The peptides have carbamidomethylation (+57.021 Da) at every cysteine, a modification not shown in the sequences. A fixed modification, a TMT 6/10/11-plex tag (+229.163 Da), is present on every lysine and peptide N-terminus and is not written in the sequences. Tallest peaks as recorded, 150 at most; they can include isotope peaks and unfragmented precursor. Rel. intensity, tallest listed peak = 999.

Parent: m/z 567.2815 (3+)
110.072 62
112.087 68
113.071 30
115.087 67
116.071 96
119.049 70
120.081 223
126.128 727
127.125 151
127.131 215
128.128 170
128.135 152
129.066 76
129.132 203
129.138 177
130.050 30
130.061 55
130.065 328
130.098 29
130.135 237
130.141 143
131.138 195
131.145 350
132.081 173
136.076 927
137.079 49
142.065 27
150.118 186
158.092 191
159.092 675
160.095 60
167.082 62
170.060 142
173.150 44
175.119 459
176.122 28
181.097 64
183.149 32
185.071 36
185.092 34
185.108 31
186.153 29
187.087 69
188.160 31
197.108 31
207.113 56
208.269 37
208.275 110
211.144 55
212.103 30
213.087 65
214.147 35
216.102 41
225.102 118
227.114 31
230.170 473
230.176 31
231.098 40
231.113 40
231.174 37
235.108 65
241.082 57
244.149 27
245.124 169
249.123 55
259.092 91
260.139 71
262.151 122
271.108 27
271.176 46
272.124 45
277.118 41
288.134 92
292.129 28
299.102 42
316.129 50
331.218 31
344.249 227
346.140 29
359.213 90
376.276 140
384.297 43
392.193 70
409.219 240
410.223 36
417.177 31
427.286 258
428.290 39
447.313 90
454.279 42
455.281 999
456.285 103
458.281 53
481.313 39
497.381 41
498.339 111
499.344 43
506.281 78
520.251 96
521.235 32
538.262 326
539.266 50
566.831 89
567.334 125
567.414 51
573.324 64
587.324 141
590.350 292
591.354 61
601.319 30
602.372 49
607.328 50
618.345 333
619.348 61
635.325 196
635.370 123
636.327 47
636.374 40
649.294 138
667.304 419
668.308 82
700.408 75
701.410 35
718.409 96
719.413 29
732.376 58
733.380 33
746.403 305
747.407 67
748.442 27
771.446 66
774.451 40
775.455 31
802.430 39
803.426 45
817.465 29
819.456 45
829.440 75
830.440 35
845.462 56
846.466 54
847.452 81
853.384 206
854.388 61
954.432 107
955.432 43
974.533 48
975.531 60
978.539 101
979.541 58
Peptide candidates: {"PQYQTWEEFSR": "99%"}
Modified residues: only the fixed ones | Explained intensity: 68% | Cleavages seen: 9 of 10 | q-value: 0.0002 | Neutral mass: 1698.823 Da
Peak identities:
mz,ion
175.119,y1
262.151,y2
409.219,y3
538.262,y4
667.304,y5
853.384,y6
954.432,y7
455.281,b2
618.345,b3
746.403,b4
847.452,b5
158.092,y1-NH3
245.124,y2-NH3
392.193,y3-NH3
520.251,y4-H2O
521.235,y4-NH3
649.294,y5-H2O
601.319,b3-NH3
829.440,b5-H2O
427.286,a2
590.350,a3
718.409,a4
819.456,a5
207.113,int FS-CO
231.098,int EE-CO
235.108,int FS
241.082,int EE-H2O
249.123,int EF-CO
259.092,int EE
260.139,int TW-CO
277.118,int EF
288.134,int TW
292.129,int QY
316.129,int WE
417.177,int TWE
112.087,immonium R-NH3
120.081,immonium F
136.076,immonium Y
159.092,immonium W
230.170,cleaved tag
126.128,reporter
127.125,reporter
127.131,reporter
128.128,reporter
128.135,reporter
129.132,reporter
129.138,reporter
130.135,reporter
130.141,reporter
131.138,reporter
131.145,reporter
137.079,immonium Y iso1
160.095,immonium W iso1
176.122,y1 iso1
410.223,y3 iso1
428.290,a2 iso1
456.285,b2 iso1
539.266,y4 iso1
591.354,a3 iso1
619.348,b3 iso1
668.308,y5 iso1
719.413,a4 iso1
747.407,b4 iso1
830.440,b5-H2O iso1
854.388,y6 iso1
955.432,y7 iso1

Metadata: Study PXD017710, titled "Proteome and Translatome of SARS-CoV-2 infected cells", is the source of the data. The sample derives from Homo sapiens. Experimental condition: run type: fraction series; material: cells; fraction: 3. Proteins were subjected to digestion with trypsin. The measurements used Q Exactive HF as the mass spectrometer and HCD for fragmentation.